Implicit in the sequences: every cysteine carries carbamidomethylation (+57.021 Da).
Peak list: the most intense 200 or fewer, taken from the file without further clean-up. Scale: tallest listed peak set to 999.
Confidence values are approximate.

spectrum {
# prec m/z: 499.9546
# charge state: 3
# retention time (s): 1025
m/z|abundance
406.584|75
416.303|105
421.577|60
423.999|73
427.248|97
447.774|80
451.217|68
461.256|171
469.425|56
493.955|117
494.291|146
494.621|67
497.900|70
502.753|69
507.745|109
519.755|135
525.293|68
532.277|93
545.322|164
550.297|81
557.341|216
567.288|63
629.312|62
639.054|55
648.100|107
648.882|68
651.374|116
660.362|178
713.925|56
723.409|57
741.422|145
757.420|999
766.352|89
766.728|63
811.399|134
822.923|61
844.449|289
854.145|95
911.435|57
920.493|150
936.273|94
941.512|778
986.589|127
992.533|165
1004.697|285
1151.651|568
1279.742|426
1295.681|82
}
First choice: AFKPLPSPDELRK
Posterior probability: 0.99
Chemical formula: C69H112N18O19
Precursor mass error: +4.6 ppm
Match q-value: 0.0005
Residues the ladder does not order: A1-F2, P4-L5, D9-E10, L11-K13
Assigned peaks:
416.30,y3
427.25,y11+++
493.96,precursor-H2O+++
494.29,precursor-H2O+++ iso1
494.62,precursor-H2O+++ iso2
557.34,b5
660.36,y5
723.41,b7-H2O
741.42,b7
757.42,y6
844.45,y7
941.51,y8
1151.65,y10
1279.74,y11

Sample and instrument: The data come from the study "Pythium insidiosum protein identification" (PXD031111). This sample is of Pythium sp. PV So7 origin. The study profiles the secreted/extracellular proteome (secretome) of the human and animal pathogenic oomycete Pythium insidiosum, strain Pi-S, a clinical isolate. Cell-free culture filtrates from cultures grown at ambient (25 °C) and body (37 °C) temperature were analysed in duplicate to find temperature-responsive secreted proteins. Experimental condition: strain: Pi-S; material: cell-free culture filtrate; medium: Sabouraud dextrose broth; time: 7 days; treatment: 37 °C (body temperature). The peptides come from proteins digested with trypsin. Measured on Bruker Daltonics micrOTOF series.